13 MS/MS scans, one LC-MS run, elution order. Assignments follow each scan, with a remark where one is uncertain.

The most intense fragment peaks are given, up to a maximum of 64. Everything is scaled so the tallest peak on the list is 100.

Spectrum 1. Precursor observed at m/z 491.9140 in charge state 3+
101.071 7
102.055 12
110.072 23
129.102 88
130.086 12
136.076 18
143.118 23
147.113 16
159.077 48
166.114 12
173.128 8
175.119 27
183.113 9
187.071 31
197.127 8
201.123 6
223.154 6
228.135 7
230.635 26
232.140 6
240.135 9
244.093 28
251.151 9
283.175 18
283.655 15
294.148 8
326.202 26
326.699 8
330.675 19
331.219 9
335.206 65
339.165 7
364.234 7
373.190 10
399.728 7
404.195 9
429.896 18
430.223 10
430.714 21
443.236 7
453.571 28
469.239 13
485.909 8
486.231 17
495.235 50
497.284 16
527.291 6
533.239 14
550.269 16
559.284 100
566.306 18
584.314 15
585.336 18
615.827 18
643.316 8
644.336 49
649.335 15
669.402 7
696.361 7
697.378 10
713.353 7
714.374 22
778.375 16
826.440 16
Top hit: DAGIKEAEAEERR
Est. probability: 0.99
Ions assigned:
ion	m/z
immonium E	102.055
a2	159.077
y2++	166.114
y1	175.119
b2	187.071
y3++	230.635
b3	244.093
y5++	330.675
y2	331.219
b4-H2O	339.165
y11+++	429.896
y7++	430.714
y3-NH3	443.236
y12+++	453.571
p-H2O+++	485.909
int(AEER)	486.231
y8++	495.235
y9++	559.284
y10++	615.827
y5-NH3	643.316
y11++	644.336

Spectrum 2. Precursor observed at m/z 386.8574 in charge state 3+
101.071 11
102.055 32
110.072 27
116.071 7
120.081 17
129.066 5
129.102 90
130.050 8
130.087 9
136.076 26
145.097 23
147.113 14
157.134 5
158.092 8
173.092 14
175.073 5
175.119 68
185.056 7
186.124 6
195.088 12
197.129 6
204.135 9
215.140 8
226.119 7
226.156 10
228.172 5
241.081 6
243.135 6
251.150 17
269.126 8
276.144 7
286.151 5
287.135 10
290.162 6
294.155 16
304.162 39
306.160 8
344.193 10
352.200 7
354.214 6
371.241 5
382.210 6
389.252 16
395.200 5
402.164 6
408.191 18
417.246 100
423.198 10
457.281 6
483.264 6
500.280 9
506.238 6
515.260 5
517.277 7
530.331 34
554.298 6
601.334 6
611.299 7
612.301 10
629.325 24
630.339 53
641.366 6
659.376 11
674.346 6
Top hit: HGVETNLGM[+15.9949]GK
Est. probability: 0.90
Ions assigned:
ion	m/z
immonium E	102.055
immonium H	110.072
y1-H2O	129.102
y1-NH3	130.087
y1	147.113
y2-H2O	186.124
b2	195.088
y2	204.135
b3-H2O	276.144
b3	294.155
y4-CH4SO	344.193
y4	408.191
b4	423.198
b5-H2O	506.238

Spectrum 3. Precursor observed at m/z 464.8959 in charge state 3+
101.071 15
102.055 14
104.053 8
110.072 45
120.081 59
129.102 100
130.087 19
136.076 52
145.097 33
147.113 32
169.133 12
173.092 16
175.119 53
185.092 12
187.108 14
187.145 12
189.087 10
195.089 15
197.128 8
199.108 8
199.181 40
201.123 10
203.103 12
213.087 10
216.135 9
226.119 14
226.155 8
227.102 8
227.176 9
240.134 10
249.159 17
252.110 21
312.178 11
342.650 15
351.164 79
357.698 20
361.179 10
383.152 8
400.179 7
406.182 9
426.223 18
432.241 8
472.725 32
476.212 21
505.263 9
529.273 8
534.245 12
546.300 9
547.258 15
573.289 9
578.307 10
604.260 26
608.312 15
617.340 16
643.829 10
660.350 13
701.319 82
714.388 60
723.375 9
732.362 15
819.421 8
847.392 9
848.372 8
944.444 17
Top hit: TAYLPDNEEGRK
Est. probability: 0.99
Ions assigned:
ion	m/z
immonium E	102.055
y1-H2O	129.102
y1-NH3	130.087
immonium Y	136.076
a2	145.097
y1	147.113
b2	173.092
y8++	472.725
y9++	529.273
y6	732.362
y7	847.392
y8	944.444

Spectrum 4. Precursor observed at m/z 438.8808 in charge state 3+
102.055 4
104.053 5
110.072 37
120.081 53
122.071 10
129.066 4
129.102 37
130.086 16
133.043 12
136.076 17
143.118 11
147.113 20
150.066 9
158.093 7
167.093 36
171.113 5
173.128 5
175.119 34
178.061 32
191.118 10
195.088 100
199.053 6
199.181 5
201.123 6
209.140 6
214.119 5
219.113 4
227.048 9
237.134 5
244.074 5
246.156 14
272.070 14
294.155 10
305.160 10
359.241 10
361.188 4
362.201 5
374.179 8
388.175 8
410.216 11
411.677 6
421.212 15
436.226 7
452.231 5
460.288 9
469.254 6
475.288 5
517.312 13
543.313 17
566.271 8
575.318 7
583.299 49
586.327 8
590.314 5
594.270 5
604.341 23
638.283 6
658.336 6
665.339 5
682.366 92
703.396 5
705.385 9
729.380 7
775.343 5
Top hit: C[+57.0215]PSVHMQLAGSK
Est. probability: 0.90
Ions assigned:
ion	m/z
immonium M	104.053
immonium H	110.072
y1-H2O	129.102
y1-NH3	130.086
a1	133.043
y1	147.113
y4	362.201
b7-H2O++	411.677
y8++	436.226
y5	475.288
y6-NH3	586.327

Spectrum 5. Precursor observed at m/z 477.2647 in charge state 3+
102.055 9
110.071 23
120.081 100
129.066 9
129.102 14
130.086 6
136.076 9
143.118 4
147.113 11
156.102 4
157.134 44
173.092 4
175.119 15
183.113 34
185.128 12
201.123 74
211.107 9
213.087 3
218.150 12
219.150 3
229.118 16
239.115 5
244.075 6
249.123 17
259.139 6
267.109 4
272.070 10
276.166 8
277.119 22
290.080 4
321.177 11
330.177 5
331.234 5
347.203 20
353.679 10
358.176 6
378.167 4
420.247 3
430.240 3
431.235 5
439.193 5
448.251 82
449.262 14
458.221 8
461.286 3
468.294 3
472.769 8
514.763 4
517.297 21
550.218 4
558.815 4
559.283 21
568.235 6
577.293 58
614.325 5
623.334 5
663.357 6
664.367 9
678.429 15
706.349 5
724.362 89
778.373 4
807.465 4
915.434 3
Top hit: ALEATHEPLHIAK
Est. probability: 0.99
Ions assigned:
ion	m/z
immonium E	102.055
immonium H	110.071
y1-H2O	129.102
y1-NH3	130.086
y1	147.113
a2	157.134
b2	185.128
y2-NH3	201.123
y2	218.150
y3	331.234
int(EATH)	439.193
int(PLHI)	461.286
y4	468.294
y8++	472.769
y10++	558.815
y11-H2O++	614.325
y11++	623.334
y6	678.429
y7	807.465

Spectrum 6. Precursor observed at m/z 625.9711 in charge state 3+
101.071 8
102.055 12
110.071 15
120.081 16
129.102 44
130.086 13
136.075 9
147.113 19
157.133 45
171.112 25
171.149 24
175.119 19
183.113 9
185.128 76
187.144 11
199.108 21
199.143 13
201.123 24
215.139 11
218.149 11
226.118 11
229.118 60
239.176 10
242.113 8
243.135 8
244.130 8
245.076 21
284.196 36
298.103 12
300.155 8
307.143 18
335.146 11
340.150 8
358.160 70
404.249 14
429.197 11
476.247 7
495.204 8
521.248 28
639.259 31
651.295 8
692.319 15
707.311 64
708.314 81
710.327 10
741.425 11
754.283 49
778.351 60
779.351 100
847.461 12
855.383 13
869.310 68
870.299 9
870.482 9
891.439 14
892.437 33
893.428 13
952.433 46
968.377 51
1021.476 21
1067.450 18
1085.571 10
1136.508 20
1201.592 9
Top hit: TPTSAAFDSQESHISVAK
Est. probability: 0.90
Ions assigned:
ion	m/z
immonium Q	101.071
immonium E	102.055
immonium H	110.071
immonium F	120.081
y1-H2O	129.102
y1-NH3	130.086
y1	147.113
a2	171.112
b2	199.108
y2-NH3	201.123
y2	218.149
b3	300.155
y4	404.249
y7	741.425
y8	870.482
y10	1085.571
Likely co-fragmented peptide: QGEM[+15.9949]AFDKPYSEETAR, 3+, precursor 625.61. Ions: y1 175.119, y4 476.247, y6 692.319, y7 855.383, y8 952.433

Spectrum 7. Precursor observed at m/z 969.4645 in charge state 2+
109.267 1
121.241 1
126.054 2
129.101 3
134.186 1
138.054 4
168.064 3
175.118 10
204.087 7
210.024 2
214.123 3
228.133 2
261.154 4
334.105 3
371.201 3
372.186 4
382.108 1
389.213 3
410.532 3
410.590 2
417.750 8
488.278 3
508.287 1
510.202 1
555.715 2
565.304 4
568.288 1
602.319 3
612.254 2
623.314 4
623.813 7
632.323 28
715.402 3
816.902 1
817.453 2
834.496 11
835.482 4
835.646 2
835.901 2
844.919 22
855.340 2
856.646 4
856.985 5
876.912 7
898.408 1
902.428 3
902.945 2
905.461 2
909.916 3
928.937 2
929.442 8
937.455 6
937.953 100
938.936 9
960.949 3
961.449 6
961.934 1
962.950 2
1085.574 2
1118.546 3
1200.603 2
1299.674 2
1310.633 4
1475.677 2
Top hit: M[+15.9949]SM[+15.9949]KEVDEQLLNVQNK
Est. probability: 0.45
Alternative assignments: M[+15.9949]SM[+15.9949]KEVDEQILNVQNK 0.45
The I/L forms fit the peaks equally well.
Ions assigned (first sequence):
ion	m/z
y1-H2O	129.101
y2	261.154
y3-H2O	371.201
y3-NH3	372.186
b3	382.108
y3	389.213
y4	488.278
b4	510.202
b9++	555.715
y5	602.319
b10++	612.254
y6	715.402
p-CH4SO++	937.455
p-NH3++	960.949
p-NH3++ isotope	961.449
y9	1085.574
y10	1200.603
y11	1299.674

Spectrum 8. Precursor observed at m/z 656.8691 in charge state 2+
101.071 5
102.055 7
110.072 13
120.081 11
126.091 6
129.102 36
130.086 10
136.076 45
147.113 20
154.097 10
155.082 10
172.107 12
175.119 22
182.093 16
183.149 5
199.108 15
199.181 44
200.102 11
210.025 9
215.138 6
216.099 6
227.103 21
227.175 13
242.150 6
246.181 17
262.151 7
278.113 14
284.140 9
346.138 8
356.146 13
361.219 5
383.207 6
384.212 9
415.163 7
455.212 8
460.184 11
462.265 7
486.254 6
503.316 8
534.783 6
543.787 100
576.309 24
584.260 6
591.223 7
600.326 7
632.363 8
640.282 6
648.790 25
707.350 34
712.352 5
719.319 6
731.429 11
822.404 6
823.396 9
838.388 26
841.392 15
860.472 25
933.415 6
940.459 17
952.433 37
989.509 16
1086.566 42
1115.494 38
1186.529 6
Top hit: ILPEEVEKEVK
Est. probability: 0.99
Ions assigned:
ion	m/z
immonium E	102.055
y1-H2O	129.102
y1-NH3	130.086
y1	147.113
a2	199.181
b2	227.175
y2	246.181
int(PEE)	356.146
int(PEEV)	455.212
y8-H2O++	486.254
y4	503.316
y9-H2O++	534.783
y9++	543.787
int(PEEVE)	584.260
y10++	600.326
y5	632.363
int(PEEVEK)	712.352
y6	731.429
y7	860.472
y8	989.509
y9	1086.566

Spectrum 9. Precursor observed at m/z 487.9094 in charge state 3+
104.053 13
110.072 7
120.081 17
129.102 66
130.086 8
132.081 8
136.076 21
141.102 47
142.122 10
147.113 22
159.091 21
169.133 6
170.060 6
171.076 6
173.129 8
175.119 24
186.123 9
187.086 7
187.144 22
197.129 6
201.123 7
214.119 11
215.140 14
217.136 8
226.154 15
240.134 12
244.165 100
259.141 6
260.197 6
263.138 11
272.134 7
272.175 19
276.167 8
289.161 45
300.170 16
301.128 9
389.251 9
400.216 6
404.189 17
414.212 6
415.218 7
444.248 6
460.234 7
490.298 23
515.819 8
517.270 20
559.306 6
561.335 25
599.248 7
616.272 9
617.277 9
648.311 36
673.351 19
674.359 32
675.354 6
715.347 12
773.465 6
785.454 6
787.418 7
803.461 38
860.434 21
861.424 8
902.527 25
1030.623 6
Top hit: WEKGDVVMIDNR
Est. probability: 0.99
Ions assigned:
ion	m/z
immonium M	104.053
immonium W	159.091
y1	175.119
y4++	259.141
y2-NH3	272.134
y2	289.161
int(KGDV)	400.216
y3	404.189
y7-NH3++	415.218
y4	517.270
b5-NH3	599.248
b5	616.272
y5	648.311
b6	715.347

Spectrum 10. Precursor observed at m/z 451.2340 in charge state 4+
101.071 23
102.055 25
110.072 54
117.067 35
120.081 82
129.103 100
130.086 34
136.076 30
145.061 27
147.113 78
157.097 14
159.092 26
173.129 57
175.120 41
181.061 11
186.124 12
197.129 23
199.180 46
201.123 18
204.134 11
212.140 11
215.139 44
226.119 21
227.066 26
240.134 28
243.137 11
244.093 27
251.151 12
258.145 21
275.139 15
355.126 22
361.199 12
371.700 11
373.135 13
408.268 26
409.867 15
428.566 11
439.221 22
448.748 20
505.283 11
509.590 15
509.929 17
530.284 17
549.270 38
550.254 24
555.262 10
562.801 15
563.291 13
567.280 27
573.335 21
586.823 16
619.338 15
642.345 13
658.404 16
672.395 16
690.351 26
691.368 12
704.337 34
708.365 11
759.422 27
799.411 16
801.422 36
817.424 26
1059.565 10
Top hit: GSLEDQLNKLHQYEK
Est. probability: 0.99
Ions assigned:
ion	m/z
immonium Q	101.071
immonium E	102.055
immonium H	110.072
a2	117.067
y1-H2O	129.103
y1-NH3	130.086
immonium Y	136.076
b2	145.061
y1	147.113
b3-H2O	240.134
b3	258.145
y4-H2O++	275.139
int(EDQ-H2O)	355.126
int(EDQ)	373.135
y3	439.221
b13+++	509.590
b13+++ isotope	509.929
y8++	530.284
y4-H2O	549.270
y4-NH3	550.254
y4	567.280
y9++	586.823
y10-NH3++	642.345
y5	704.337
y11++	708.365
y6-H2O	799.411
y6	817.424
y8	1059.565

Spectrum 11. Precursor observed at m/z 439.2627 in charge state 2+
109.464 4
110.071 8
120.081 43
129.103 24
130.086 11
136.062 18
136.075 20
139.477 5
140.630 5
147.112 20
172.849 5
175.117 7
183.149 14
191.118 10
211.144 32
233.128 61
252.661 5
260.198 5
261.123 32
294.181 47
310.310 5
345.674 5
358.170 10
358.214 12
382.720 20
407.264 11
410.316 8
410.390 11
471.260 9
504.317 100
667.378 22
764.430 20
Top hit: IPYPLFK
Est. probability: 0.99
Ions assigned:
ion	m/z
immonium F	120.081
y1-H2O	129.103
y1-NH3	130.086
immonium Y	136.075
y1	147.112
a2	183.149
b2	211.144
int(PY-CO)	233.128
y4++	252.661
int(PY)	261.123
y2	294.181
int(PLF)	358.214
y6++	382.720
y3	407.264
b4	471.260
y4	504.317
y5	667.378
y6	764.430

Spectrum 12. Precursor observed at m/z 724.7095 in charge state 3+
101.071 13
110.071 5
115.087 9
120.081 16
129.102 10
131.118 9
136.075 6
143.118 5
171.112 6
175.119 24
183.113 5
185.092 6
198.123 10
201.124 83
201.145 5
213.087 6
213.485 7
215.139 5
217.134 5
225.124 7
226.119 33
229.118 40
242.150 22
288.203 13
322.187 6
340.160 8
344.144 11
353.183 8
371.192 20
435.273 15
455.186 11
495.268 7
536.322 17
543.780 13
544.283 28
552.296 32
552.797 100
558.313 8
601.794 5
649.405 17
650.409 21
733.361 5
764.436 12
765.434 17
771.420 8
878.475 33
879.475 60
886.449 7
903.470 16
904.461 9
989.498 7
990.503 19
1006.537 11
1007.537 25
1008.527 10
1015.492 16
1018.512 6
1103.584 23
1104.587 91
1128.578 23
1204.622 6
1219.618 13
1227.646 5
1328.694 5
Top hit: IQELQMTTVLEDNVHVFR
Est. probability: 0.99
Ions assigned:
ion	m/z
immonium Q	101.071
immonium H	110.071
immonium F	120.081
y1	175.119
b2-NH3	225.124
b2	242.150
y2	322.187
b3-H2O	353.183
b3	371.192
y4	558.313
y6	771.420
y7	886.449
b17-H2O++	990.503
y8	1015.492
y9	1128.578
y10	1227.646
y11	1328.694

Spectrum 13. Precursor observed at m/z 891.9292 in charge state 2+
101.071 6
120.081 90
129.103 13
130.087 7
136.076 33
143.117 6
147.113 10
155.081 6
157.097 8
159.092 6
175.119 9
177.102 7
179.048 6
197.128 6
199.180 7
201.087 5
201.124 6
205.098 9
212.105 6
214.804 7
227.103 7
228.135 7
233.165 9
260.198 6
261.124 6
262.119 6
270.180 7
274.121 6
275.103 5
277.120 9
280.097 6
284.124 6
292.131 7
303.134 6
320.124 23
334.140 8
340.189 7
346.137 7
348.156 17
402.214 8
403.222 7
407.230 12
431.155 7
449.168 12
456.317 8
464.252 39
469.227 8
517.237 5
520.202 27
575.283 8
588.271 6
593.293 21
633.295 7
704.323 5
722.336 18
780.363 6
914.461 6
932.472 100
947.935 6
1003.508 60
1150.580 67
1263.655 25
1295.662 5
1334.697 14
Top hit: DGFEALFAPLEEGPYK
Est. probability: 0.99
Ions assigned:
ion	m/z
immonium F	120.081
y1-H2O	129.103
y1-NH3	130.087
immonium Y	136.076
y1	147.113
int(GP)	155.081
int(GF-CO)	177.102
int(EA)	201.087
int(GF)	205.098
int(PY)	261.124
int(FE)	277.120
int(EGP)	284.124
a3	292.131
b3	320.124
int(GFE)	334.140
int(PLE)	340.189
int(FEA)	348.156
y3	407.230
b4-H2O	431.155
b4	449.168
y4	464.252
int(PLEE)	469.227
b5	520.202
y5-H2O	575.283
y5	593.293
b6	633.295
y6-H2O	704.323
y6	722.336
b7	780.363
y8-H2O	914.461
y8	932.472
y9	1003.508
y10	1150.580
y11	1263.655
y12	1334.697

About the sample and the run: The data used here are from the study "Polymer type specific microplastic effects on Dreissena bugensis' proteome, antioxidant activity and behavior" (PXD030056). Organism(s): Dreissena rostriformis bugensis. Experimental condition: material: digestive gland. Proteins were subjected to digestion with trypsin. Acquisition was done on Q Exactive HF-X.